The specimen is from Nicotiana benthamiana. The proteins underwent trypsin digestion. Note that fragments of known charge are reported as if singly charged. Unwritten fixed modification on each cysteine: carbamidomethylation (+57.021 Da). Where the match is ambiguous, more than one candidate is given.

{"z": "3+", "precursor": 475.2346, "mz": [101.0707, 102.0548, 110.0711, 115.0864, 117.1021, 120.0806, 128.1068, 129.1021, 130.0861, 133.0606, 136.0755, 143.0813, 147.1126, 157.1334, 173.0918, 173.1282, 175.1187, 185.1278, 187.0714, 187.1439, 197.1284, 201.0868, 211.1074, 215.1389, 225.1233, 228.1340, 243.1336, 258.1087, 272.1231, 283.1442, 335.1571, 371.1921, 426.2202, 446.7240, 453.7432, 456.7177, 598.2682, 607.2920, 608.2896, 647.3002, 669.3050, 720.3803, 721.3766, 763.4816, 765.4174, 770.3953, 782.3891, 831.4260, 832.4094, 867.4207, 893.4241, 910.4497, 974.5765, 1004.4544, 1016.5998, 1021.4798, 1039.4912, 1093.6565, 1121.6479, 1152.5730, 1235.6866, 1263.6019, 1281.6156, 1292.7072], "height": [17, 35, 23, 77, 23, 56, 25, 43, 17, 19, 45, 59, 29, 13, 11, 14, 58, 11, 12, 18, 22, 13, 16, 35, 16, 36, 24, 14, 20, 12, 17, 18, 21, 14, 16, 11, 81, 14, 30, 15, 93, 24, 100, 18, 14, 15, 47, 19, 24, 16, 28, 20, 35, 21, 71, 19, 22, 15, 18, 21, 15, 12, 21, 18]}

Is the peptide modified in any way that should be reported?
No, none to report.

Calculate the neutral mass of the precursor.
Mass (neutral) 1422.682 Da, computed as (m/z − 1.00728) × 3.

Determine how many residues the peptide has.
Peptide length = 13 residues.

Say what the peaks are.
y1 +R at 175.1187 | y3 +NH at 426.2202 | y5 +GD at 598.2682 | y6 +A at 669.3050 | y6++ at 335.1571 | y7 +L at 782.3891 | y8 +Q at 910.4497 | y9 +E at 1039.4912 | y10 +L at 1152.5730 | y11 +E at 1281.6156 | b2 +AA at 143.0813 | b3 +E at 272.1231 | y8-NH3 at 893.4241 | y8-H2O++ at 446.7240 | y9-H2O at 1021.4798 | y11-H2O at 1263.6019 | a2 at 115.0864 | LEQ internal at 371.1921 | immonium Q at 101.0707 | immonium E at 102.0548 | immonium H at 110.0711

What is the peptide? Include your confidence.
AAELEQLAGDNHR (confidence 99%)

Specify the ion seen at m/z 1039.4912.
The identity of the m/z 1039.4912 peak is y9: the last 9 residues (EQLAGDNHR), charge 1+.